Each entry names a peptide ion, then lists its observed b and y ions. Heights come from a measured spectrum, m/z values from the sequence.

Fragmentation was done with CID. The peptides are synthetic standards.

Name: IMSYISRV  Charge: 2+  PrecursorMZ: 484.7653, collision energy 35
245.132	30 b2+
274.187	21 y2+
332.164	8 b3+
361.219	15 y3+
362.703	3 y6++
426.226	36 b7++
428.223	6 y7++
474.303	16 y4+
495.227	3 b4+
608.311	6 b5+
637.367	10 y5+
695.343	1 b6+
724.399	100 y6+
851.444	8 b7+
855.439	4 y7+

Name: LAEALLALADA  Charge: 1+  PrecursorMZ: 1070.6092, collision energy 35
498.292	6 b5+
573.324	2 y6+
611.376	10 b6+
682.413	41 b7+
795.497	70 b8+
866.535	100 b9+
886.488	1 y9+
981.562	68 b10+

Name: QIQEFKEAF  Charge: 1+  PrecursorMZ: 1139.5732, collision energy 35
494.261	6 y4+
499.251	4 b4+
641.329	17 y5+
646.320	16 b5+
770.372	6 y6+
774.414	5 b6+
898.430	6 y7+
903.457	29 b7+
974.494	100 b8+
1011.515	3 y8+

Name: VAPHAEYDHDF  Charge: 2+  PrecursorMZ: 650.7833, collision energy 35
405.224	2 b4+
418.172	2 y3+
476.262	2 b5+
510.730	3 b9++
517.204	4 y8++
533.199	3 y4+
565.731	100 y9++
568.244	15 b10++
601.249	6 y10++
605.304	3 b6+
696.262	2 y5+
768.367	3 b7+
825.305	3 y6+
883.394	2 b8+
896.342	8 y7+
1020.453	1 b9+
1033.401	2 y8+
1130.454	5 y9+

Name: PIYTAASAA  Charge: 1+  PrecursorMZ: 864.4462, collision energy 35
374.207	6 b3+
475.255	10 b4+
491.246	4 y6+
546.292	22 b5+
617.329	67 b6+
654.309	8 y7+
704.361	57 b7+
775.398	100 b8+

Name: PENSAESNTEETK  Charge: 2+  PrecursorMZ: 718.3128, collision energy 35
227.103	17 b2+
248.160	15 y2+
341.146	31 b3+
377.203	8 y3+
404.688	4 y7++
428.178	12 b4+
499.215	15 b5+
504.728	6 y9++
506.246	10 y4+
605.265	4 y11++
607.293	17 y5+
628.257	35 b6+
669.786	2 y12++
808.368	100 y7+
829.332	4 b8+
930.380	6 b9+
937.411	100 y8+
1008.448	54 y9+
1059.422	6 b10+
1095.480	35 y10+
1188.465	17 b11+
1209.523	85 y11+
1289.513	12 b12+
1338.566	6 y12+

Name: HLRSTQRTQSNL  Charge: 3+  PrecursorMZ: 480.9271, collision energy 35
440.249	3 b7++
554.802	6 b9++
595.815	6 y10++
598.318	7 b10++
652.357	19 y11++
655.340	100 b11++

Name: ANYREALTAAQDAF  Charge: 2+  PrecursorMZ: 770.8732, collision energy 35
237.123	2 y2+
352.150	5 y3+
460.235	1 b8++
480.209	17 y4+
495.754	4 b9++
505.252	4 b4+
531.272	7 b10++
551.246	20 y5+
595.302	9 b11++
596.801	3 y11++
622.283	22 y6+
634.294	5 b5+
652.815	52 b12++
678.333	3 y12++
688.334	100 b13++
705.331	22 b6+
723.331	36 y7+
735.355	4 y13++
818.416	61 b7+
836.415	12 y8+
907.452	3 y9+
919.463	50 b8+
990.500	55 b9+
1036.495	2 y10+
1061.537	47 b10+
1189.596	26 b11+
1192.596	2 y11+
1304.623	6 b12+
1375.660	1 b13+

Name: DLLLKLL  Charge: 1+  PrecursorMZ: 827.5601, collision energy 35
342.202	32 b3+
373.281	9 y3+
455.286	29 b4+
486.365	5 y4+
583.381	14 b5+
599.449	3 y5+
696.465	100 b6+
712.533	5 y6+

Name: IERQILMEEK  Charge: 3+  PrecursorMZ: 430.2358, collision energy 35
147.113	2 y1+
200.121	1 b3++
243.134	5 b2+
264.150	4 b4++
268.623	6 y4++
276.155	15 y2+
320.692	24 b5++
325.165	15 y5++
377.235	27 b6++
381.707	2 y6++
399.235	5 b3+
405.198	12 y3+
442.755	2 b7++
507.276	10 b8++
523.787	31 y8++
527.294	15 b4+
536.238	100 y4+
571.797	2 b9++
588.308	58 y9++
640.378	41 b5+
649.323	40 y5+
753.462	6 b6+
762.407	2 y6+

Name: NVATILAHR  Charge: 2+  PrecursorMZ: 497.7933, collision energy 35
175.119	12 y1+
214.119	40 b2+
248.653	2 y4++
285.156	21 b3+
305.195	3 y5++
312.178	17 y2+
355.719	3 y6++
383.215	39 y3+
386.203	14 b4+
391.238	67 y7++
410.737	4 b8++
440.772	16 y8++
609.383	32 y5+
612.372	6 b6+
683.409	2 b7+
710.431	53 y6+
781.468	100 y7+
820.468	8 b8+

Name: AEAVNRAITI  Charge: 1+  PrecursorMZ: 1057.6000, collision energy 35
371.193	1 b4+
573.372	3 y5+
641.337	15 b6+
687.415	2 y6+
712.374	5 b7+
786.483	2 y7+
825.458	8 b8+
857.520	100 y8+
926.505	9 b9+